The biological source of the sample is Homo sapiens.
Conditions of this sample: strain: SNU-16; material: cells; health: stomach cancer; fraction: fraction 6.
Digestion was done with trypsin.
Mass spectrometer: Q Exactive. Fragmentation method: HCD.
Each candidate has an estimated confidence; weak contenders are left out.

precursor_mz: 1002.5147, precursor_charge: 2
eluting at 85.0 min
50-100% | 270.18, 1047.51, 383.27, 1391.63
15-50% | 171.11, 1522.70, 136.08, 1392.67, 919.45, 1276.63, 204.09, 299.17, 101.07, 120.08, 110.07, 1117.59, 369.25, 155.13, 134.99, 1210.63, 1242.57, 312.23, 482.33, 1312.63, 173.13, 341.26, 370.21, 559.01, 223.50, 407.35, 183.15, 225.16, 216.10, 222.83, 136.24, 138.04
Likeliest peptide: VAVVLMDTQGAFDSQSTVK[Label:13C(6)15N(2)]
Assignment confidence: very strong, 99%
Formula: C80[13C]6H142N20[15N]2O30S
Precursor mass error: +1.2 ppm
Intensity explained: 57%
Neutral mass: 2003.015 Da
Fragment assignments: 270.18 is b3 | 1047.51 is y10 | 383.27 is internal AVVL | 1391.63 is y13 | 171.11 is b2 | 1522.70 is y14 | 919.45 is y8 | 1276.63 is y12 | 101.07 is immonium Q | 120.08 is immonium F | 369.25 is b4 | 155.13 is y1 | 312.23 is internal VVL | 482.33 is b5 | 341.26 is a4 | 216.10 is internal SQ